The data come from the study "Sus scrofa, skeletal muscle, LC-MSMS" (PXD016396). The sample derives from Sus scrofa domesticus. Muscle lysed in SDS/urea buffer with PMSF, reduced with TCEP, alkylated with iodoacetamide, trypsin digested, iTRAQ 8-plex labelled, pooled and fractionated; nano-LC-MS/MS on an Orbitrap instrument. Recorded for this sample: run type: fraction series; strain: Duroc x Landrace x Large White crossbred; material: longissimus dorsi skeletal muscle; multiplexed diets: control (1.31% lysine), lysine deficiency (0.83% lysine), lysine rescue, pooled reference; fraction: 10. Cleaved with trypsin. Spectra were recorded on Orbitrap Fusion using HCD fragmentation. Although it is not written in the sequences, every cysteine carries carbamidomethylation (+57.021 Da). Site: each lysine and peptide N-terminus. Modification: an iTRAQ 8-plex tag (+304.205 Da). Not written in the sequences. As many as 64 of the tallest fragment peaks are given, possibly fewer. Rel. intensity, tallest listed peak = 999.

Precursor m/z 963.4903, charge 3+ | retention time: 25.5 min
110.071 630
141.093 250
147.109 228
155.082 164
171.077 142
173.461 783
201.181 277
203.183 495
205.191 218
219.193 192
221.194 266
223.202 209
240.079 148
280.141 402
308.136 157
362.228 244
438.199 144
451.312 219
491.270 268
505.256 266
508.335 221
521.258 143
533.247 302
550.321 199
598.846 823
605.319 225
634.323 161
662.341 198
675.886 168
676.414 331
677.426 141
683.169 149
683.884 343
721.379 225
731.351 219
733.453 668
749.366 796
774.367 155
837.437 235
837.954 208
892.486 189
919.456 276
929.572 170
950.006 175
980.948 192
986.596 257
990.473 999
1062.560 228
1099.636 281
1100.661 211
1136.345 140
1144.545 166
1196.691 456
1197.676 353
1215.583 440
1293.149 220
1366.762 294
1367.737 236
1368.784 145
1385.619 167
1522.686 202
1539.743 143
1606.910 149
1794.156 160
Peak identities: y1 451.312 | y2 508.335 | y4 676.414 | y5 733.453 | y7 929.572 | y8 986.596 | y9 1099.636 | y9++ 550.321 | y10 1196.691 | y10++ 598.846 | y12 1366.762 | y12++ 683.884 | y15++ 837.437 | y18++ 950.006 | b1 362.228 | b2 491.270 | b3 605.319 | b4 662.341 | b5 749.366 | b7 919.456 | b8 990.473 | b10 1144.545 | b11 1215.583 | b14 1522.686 | b5-H2O 731.351 | a5 721.379 | internal PG 155.082 | internal P(+15.99)G 171.077 | internal P(+15.99)GH 308.136 | internal P(+15.99)GPP(+15.99)G 438.199 | internal PGAP(+15.99)GH 533.247 | immonium H 110.071
Sequence: GENGSP(+15.99)GAPGAP(+15.99)GHP(+15.99)GPP(+15.99)GPVGPAGK - moderate, 70%; alternatively other - very low, 30%
Observed mass: 2887.449 Da